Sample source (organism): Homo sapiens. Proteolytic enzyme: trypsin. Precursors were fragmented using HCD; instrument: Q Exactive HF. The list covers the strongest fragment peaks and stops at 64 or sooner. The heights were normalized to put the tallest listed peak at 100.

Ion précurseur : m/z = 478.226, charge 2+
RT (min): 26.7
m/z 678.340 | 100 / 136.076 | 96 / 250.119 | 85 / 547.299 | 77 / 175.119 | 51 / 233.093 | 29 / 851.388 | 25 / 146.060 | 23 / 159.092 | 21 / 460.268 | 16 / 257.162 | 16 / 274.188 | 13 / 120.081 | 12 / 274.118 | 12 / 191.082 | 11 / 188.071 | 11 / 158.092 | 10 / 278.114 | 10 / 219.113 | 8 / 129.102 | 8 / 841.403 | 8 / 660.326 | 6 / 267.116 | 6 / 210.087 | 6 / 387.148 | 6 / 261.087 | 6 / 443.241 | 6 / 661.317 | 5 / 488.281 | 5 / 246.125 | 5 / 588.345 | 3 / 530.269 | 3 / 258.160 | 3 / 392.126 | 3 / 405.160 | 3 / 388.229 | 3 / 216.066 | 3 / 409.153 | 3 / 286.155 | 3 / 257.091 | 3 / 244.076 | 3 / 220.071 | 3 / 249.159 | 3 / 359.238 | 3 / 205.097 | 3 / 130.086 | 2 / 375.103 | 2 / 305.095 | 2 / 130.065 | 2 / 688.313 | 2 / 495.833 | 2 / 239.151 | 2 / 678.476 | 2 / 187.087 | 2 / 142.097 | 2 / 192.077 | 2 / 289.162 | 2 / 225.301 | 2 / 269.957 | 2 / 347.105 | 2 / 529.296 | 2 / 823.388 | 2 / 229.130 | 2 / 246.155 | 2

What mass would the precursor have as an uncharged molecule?
Computed: 954.437 Da. Method: (m/z − 1.00728) × 2.

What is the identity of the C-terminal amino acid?
Arginine (R).

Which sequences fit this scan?
NYMSWVR, very high

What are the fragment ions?
Imm-Y at 136.076, y1-NH3 at 158.092, Imm-W at 159.092, y1 at 175.119, int SW-CO at 246.125, a2 at 250.119, y2-NH3 at 257.162, int WV-CO at 258.160, b2-NH3 at 261.087, int SW at 274.118, y2 at 274.188, b2 at 278.114, int WV at 286.155, int MSW-H2O at 387.148, b3-NH3 at 392.126, int MSW at 405.160, b3 at 409.153, y3-NH3 at 443.241, y3 at 460.268, y4-NH3 at 530.269, y4 at 547.299, y5-H2O at 660.326, y5-NH3 at 661.317, y5 at 678.340, y6-H2O at 823.388, y6 at 841.403

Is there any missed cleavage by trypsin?
No site was missed.

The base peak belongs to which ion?
m/z 678.340 represents y5, namely the last 5 residues (MSWVR), charge 1+.